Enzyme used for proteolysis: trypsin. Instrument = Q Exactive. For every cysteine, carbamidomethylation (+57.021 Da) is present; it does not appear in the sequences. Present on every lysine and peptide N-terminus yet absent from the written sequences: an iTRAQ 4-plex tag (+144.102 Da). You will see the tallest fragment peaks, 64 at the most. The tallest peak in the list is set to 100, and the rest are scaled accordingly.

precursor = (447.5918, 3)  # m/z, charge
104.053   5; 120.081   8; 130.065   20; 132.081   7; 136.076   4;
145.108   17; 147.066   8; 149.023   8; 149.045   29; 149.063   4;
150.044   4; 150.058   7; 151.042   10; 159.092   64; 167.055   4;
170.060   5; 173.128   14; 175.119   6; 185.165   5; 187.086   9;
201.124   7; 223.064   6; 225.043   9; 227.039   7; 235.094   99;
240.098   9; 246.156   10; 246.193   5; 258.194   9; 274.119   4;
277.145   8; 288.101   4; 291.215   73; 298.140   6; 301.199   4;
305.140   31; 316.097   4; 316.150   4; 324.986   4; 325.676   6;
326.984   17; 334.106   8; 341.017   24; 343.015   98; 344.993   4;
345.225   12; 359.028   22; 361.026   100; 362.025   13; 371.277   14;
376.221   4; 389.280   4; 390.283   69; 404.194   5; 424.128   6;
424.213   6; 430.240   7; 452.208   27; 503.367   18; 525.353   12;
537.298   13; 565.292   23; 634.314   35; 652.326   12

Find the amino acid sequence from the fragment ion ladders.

Precursor m/z 447.5918 at 3+ works out to 1339.754 Da neutral mass.

y ladder, starting at 19.018 for water plus a proton, read from the C-terminus:
y1 291.215: +272.197 = K(+144.10)
y2 390.283: +99.068 = V
y3 503.367: +113.084 = L/I
Between the last y ion and the whole peptide (MH+): 837.39 = residues left unassigned

b series, read from the N-terminus, starting from a proton (1.007):
b1 305.140: +304.133 = C(+57.02) with the terminal +144.10
b2 452.208: +147.068 = F
b3 565.292: +113.084 = L/I
b4 652.326: +87.034 = S

The complement of y 503.367 lies 186.08 from b 652.326: W

The matched peptide is CFLSWLVK, calculated mass 1339.757 Da. Caveat: nothing in these steps tells L from I.

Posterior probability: 99%
Fragment matches: F immonium 120.081 | whole tag 145.108 | W immonium 159.092 | a1 277.145 | y1 291.215 | b1 305.140 | y4 2+ 345.225 | y2 390.283 | a2 424.213 | b2 452.208 | y3 503.367 | a3 537.298 | b3 565.292 | b4-H2O 634.314 | b4 652.326